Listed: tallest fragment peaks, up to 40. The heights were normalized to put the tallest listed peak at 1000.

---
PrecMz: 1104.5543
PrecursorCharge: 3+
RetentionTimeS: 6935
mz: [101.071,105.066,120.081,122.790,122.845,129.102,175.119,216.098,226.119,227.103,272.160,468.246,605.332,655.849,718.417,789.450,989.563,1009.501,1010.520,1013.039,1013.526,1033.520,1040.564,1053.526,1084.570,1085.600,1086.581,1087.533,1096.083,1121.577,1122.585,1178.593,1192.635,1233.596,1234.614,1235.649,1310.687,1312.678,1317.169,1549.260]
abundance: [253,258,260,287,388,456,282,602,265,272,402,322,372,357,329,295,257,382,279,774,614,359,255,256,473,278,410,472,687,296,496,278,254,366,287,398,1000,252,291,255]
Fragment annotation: 1084.570 y10; 1310.687 y12; 655.849 y12^2+; 272.160 b3; 605.332 b6; 718.417 b7; 789.450 b8; 1033.520 b10; 1233.596 b12; 468.246 int. PALAD
Candidate peptides: {"TAVVYALADEAEPALADATEPEPVDLDDKLLG": "90%"}
Modified residues: none | Elemental formula: C146H231N33O54 | Intensity explained: 28% | Bond coverage: 8 of 31 | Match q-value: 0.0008 | Observed mass: 3310.641 Da | Residues whose order the peaks leave open: T1-V3, V4-A6, D9-E10, A11-E12, P13-E20, P21-E22, P23-G32

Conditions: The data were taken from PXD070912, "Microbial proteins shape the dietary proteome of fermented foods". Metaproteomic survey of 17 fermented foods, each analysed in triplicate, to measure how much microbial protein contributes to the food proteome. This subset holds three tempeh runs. Conditions of this sample: material: tempeh; extract: SDS lysate, S-Trap tryptic peptides. Digestion was done with trypsin. Acquisition details: instrument Orbitrap Exploris 480, fragmentation HCD.